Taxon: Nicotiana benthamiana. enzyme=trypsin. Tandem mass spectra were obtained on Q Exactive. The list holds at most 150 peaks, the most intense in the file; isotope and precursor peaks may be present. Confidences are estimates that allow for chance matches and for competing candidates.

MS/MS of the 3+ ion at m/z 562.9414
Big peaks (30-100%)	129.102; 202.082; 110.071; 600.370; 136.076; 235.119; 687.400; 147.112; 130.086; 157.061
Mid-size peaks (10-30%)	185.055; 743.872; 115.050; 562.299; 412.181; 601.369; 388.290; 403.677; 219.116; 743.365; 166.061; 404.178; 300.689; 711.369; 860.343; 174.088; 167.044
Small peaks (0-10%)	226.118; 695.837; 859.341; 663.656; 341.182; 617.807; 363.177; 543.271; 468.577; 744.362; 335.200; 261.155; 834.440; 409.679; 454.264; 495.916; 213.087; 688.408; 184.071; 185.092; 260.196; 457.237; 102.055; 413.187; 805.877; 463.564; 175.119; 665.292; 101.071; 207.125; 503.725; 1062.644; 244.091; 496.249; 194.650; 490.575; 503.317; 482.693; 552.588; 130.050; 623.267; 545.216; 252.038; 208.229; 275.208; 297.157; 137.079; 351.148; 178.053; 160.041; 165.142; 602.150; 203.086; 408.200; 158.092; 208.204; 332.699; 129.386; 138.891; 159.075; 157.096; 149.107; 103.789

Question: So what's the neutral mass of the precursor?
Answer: 1685.802 Da, which is the difference m/z − 1.00728 multiplied by 3.

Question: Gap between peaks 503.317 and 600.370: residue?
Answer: A residue mass of 97.053, that of proline (P), matches the observed gap of 97.053.

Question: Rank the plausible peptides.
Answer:
  SNPHQTSTM(ox)SPDKIK	99%

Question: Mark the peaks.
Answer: 101.071 -> Q immonium; 110.071 -> H immonium; 129.102 -> y1-H2O; 130.086 -> y1-NH3; 147.112 -> y1; 174.088 -> a2; 184.071 -> b2-H2O; 185.055 -> b2-NH3; 194.650 -> y3²⁺; 202.082 -> b2; 203.086 -> b2 13C; 260.196 -> y2; 300.689 -> y5²⁺; 335.200 -> y6-H2O²⁺; 341.182 -> internal PDK; 363.177 -> internal PHQ; 388.290 -> y3; 454.264 -> internal PDKI; 463.564 -> y12³⁺; 495.916 -> y13³⁺; 496.249 -> y13³⁺ 13C; 503.317 -> y4; 600.370 -> y5; 601.369 -> y5 13C; 617.807 -> y11-NH3²⁺; 665.292 -> b6; 687.400 -> y6; 688.408 -> y6 13C; 711.369 -> y13-CH4SO²⁺; 743.365 -> y13²⁺; 743.872 -> y13²⁺ 13C; 834.440 -> y7